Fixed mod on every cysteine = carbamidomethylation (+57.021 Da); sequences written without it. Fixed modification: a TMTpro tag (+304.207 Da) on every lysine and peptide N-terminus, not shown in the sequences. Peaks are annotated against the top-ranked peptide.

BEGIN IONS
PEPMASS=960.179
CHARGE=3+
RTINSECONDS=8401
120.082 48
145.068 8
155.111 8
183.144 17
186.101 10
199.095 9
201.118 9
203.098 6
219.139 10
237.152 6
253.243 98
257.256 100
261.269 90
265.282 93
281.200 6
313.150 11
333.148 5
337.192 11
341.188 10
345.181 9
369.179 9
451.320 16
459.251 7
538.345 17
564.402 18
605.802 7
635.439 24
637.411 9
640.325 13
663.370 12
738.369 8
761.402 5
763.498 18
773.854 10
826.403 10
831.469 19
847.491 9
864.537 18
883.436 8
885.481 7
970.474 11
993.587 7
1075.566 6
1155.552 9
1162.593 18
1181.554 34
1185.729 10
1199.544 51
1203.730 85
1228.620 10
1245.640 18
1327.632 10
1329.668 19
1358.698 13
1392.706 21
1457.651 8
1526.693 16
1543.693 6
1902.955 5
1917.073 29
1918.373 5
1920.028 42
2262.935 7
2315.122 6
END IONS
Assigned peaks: [(451.320, "y1 +K"), (564.402, "y2 +L"), (635.439, "y3 +A"), (763.498, "y4 +Q"), (864.537, "y5 +T"), (993.587, "y6 +E"), (1203.730, "y8 +PL"), (826.403, "b4"), (883.436, "b5 +G"), (970.474, "b6 +S"), (2315.122, "b18"), (1185.729, "y8-H2O"), (831.469, "y12-H2O²⁺"), (1181.554, "b8-H2O"), (1457.651, "b10-H2O"), (640.325, "int(PLETQA)"), (120.082, "F immonium")]
Matches:
1) LM[Oxidation]CTGSQTFESLPLETQALK (confidence 99%)
Chemical formula: C113[13C]14H210N26[15N]4O40S2
Monoisotopic mass: 2877.5113 Da
Explained intensity: 28%
Cleavages seen: 10 of 19
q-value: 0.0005
Precursor neutral mass: 2877.515 Da

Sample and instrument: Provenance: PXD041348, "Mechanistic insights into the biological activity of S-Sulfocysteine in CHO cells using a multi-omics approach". Sample: Cricetulus griseus. Experimental condition: run type: fraction series; strain: CHO-K1 GS; material: cells; extract: tryptic peptides, high pH reversed-phase fraction; fraction: fraction 3. The sample was digested using trypsin. Mass spectrometer: timsTOF Pro.